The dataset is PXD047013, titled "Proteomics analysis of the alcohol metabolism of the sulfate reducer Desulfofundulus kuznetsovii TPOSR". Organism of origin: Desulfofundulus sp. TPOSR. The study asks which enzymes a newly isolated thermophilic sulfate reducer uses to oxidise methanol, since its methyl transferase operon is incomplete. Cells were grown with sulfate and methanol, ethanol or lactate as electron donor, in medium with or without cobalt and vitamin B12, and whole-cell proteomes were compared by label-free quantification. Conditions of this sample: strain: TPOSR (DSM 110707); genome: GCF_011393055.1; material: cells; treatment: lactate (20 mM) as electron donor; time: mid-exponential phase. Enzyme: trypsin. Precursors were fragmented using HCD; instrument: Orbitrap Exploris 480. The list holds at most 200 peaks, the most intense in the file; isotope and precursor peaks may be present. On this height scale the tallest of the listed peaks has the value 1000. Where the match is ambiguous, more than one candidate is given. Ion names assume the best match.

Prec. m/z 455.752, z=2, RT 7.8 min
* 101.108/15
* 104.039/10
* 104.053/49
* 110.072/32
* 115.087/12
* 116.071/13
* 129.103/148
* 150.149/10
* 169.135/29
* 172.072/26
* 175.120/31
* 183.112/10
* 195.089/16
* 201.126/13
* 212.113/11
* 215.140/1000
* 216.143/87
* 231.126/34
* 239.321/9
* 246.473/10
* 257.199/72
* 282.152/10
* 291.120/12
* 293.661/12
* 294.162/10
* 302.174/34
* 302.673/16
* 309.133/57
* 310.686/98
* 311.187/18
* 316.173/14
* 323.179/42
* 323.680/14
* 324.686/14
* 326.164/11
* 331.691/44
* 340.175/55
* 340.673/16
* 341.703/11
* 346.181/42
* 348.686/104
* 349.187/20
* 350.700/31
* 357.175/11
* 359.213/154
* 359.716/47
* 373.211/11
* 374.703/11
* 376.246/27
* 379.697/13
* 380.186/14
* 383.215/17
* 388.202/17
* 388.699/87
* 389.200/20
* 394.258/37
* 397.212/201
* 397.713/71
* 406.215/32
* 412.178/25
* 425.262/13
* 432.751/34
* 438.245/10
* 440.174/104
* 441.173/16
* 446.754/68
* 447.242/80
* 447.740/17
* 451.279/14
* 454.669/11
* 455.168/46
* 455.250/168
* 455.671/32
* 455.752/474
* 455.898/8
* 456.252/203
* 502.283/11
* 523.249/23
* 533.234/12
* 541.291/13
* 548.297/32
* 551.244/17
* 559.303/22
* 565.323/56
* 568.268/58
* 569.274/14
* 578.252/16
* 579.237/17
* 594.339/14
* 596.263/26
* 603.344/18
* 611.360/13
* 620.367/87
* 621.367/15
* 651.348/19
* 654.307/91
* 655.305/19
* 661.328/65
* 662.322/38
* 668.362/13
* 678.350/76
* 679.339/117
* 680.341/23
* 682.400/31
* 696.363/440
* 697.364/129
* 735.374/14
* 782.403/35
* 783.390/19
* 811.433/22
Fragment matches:
m/z 215.140: y2
m/z 346.181: y3
m/z 654.307: y6
m/z 782.403: y7
m/z 257.199: b2
m/z 394.258: b3
m/z 451.279: b4
m/z 565.323: b5
m/z 696.363: b6
m/z 348.686: b6++
m/z 397.212: b7++
m/z 376.246: b3-H2O
m/z 548.297: b5-NH3
m/z 678.350: b6-H2O
m/z 679.339: b6-NH3
m/z 340.175: b6-NH3++
m/z 388.202: b7-H2O++
m/z 388.699: b7-NH3++
m/z 101.108: a1
m/z 447.242: p-NH3++
m/z 455.752: p++
m/z 172.072: int(GN)
m/z 195.089: int(HG)
m/z 309.133: int(HGN)
m/z 440.174: int(HGNM)
m/z 104.053: immonium M
m/z 110.072: immonium H
m/z 216.143: y2 isotope
m/z 349.187: b6++ isotope
m/z 389.200: b7-NH3++ isotope
m/z 397.713: b7++ isotope
m/z 441.173: int(HGNM) isotope
m/z 447.740: p-NH3++ isotope
m/z 456.252: p++ isotope
m/z 655.305: y6 isotope
m/z 680.341: b6-NH3 isotope
m/z 697.364: b6 isotope
Matches:
1) KKHGNMPV | 0.99
Modified residues: none; Elemental formula: C39H67N13O10S; Monoisotopic mass: 909.4855 Da; Share of listed intensity explained: 66%; Bonds covered: 7 of 7; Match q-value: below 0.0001; Order not shown by the fragments: none